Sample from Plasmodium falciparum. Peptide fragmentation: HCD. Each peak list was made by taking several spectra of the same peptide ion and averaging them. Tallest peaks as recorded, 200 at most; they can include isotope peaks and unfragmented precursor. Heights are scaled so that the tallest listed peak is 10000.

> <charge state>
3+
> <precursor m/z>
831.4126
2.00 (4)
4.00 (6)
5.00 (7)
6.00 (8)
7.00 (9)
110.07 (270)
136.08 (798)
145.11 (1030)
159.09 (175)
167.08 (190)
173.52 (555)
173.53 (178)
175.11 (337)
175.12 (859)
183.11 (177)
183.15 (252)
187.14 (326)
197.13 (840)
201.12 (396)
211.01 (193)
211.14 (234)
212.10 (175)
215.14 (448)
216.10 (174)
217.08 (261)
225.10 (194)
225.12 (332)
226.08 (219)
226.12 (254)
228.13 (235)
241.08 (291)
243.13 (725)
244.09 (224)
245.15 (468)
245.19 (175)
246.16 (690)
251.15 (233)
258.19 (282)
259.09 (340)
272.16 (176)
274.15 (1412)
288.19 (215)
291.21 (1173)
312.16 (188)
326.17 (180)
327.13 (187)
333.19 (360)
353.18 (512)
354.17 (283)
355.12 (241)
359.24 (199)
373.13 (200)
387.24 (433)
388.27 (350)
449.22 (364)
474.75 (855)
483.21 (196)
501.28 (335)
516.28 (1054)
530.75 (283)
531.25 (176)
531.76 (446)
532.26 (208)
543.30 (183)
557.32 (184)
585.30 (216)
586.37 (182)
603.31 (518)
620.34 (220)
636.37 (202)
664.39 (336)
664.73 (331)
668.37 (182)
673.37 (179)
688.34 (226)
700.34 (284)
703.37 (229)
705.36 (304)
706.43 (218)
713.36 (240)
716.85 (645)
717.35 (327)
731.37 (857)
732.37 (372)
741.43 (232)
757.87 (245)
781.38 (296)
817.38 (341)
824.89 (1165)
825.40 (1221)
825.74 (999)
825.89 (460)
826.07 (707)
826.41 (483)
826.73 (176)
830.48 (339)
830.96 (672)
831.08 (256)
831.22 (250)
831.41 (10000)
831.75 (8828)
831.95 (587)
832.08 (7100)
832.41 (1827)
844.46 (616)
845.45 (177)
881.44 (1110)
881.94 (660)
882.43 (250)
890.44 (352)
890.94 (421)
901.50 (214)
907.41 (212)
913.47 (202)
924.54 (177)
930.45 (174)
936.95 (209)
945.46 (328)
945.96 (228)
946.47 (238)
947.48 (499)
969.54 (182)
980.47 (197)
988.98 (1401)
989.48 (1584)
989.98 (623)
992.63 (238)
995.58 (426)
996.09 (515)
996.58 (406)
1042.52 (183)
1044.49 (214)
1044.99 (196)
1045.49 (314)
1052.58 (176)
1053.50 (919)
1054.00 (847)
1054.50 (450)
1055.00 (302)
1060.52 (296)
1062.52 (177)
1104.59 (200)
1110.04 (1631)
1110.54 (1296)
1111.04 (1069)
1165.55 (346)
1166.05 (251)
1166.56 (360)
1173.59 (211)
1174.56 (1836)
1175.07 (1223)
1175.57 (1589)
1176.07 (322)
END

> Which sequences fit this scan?
[+144.1021]-ELESQISELQEDLESERASR, almost certain, 99%

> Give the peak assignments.
whole tag at 145.11 | y1 at 175.12 | int. IS-H2O at 183.11 | int. IS at 201.12 | int. LE-CO at 215.14 | int. SQ at 216.10 | int. ES at 217.08 | int. LE-H2O at 225.12 | int. LE at 243.13 | y4^2 at 245.15 | a1 at 246.16 | b1 at 274.15 | y3 at 333.19 | y6^2 at 353.18 | int. QED-H2O at 355.12 | a2 at 359.24 | int. QED at 373.13 | b2 at 387.24 | b3 at 516.28 | y9^2 at 531.76 | y9^2 13C at 532.26 | b4-H2O at 585.30 | b4 at 603.31 | y6-NH3 at 688.34 | a5 at 703.37 | y6 at 705.36 | b5-H2O at 713.36 | y12^2 at 716.85 | y12^2 13C at 717.35 | b5 at 731.37 | b5 13C at 732.37 | y13^2 at 781.38 | y7-NH3 at 817.38 | y14^2 at 824.89 | y14^2 13C at 825.40 | y14^2 13C2 at 825.89 | y14^2 13C3 at 826.41 | p^3 at 831.41 | p^3 13C at 831.75 | p^3 13C2 at 832.08 | p^3 13C3 at 832.41 | b6 at 844.46 | b6 13C at 845.45 | y15^2 at 881.44 | y15^2 13C at 881.94 | y15^2 13C2 at 882.43 | b7-H2O at 913.47 | y8-NH3 at 930.45 | y16-NH3^2 at 936.95 | y16^2 at 945.46 | y16^2 13C at 945.96 | y16^2 13C2 at 946.47 | y8 at 947.48 | y17-NH3^2 at 980.47 | y17^2 at 988.98 | y17^2 13C at 989.48 | y17^2 13C2 at 989.98 | b8-H2O at 1042.52 | y9-H2O at 1044.49 | y9-NH3 at 1045.49 | y18^2 at 1053.50 | y18^2 13C at 1054.00 | y18^2 13C2 at 1054.50 | y18^2 13C3 at 1055.00 | b8 at 1060.52 | y9 at 1062.52 | y19^2 at 1110.04 | y19^2 13C at 1110.54 | y19^2 13C2 at 1111.04 | b9 at 1173.59

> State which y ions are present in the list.
y1, y3, y4, y6, y8, y9, y12, y13, y14, y15, y16, y17, y18 and y19.

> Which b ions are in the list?
b1, b2, b3, b4, b5, b6, b8 and b9.

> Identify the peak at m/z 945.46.
m/z 945.46 is identified as y16^2, representing the last 16 residues (QISELQEDLESERASR), charge 2+.